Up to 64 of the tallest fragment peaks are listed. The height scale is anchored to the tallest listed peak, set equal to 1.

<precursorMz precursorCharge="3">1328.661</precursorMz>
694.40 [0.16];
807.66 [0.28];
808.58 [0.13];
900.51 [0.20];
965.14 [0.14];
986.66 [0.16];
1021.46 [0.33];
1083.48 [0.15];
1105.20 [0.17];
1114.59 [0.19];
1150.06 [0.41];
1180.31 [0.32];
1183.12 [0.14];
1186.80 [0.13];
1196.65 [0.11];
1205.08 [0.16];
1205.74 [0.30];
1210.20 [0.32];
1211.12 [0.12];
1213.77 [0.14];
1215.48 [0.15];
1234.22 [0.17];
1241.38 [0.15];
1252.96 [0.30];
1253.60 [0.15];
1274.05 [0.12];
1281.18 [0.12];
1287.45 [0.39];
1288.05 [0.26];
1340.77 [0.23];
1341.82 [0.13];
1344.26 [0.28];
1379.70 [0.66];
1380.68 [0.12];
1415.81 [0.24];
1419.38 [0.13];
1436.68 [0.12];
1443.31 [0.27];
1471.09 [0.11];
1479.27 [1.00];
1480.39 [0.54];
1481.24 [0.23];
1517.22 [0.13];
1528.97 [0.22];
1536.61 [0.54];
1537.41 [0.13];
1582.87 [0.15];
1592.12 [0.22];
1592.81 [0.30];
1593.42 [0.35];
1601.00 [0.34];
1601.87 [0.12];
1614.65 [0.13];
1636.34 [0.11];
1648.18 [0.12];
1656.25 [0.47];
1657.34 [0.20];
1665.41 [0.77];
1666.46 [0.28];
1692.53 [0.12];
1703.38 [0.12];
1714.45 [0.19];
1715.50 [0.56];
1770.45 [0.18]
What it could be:
1. IDEAQVEQDAQALFQAGELKWGTDEEKFITIFGTR - 90%
PTMs: none
Chemical formula: C178H271N45O59
Calculated monoisotopic mass: 3982.9589 Da
Share of listed intensity explained: 25%
Bonds covered: 11 of 34
Taxon: Bos taurus
Identified fragments:
- 694.40: y6
- 1340.77: y11
- 900.51: y15²⁺
- 1021.46: y17²⁺
- 1150.06: y20²⁺
- 1213.77: y21²⁺
- 1287.45: y22²⁺
- 1379.70: y24²⁺
- 1536.61: y27²⁺
- 1714.45: y30²⁺
- 1252.96: y33³⁺
- 807.66: y7 or y14²⁺
- 1341.82: y11+i

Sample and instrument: This sample is of Bos taurus origin. Experimental condition: material: granulosa cells; setting: small antral follicles 3-6 mm; extract: SDS-PAGE 10 bands, in-gel trypsin digest. Proteins were subjected to digestion with trypsin. The peptides were measured on LTQ Orbitrap Velos. Expect fragment mass errors of up to 0.5 m/z.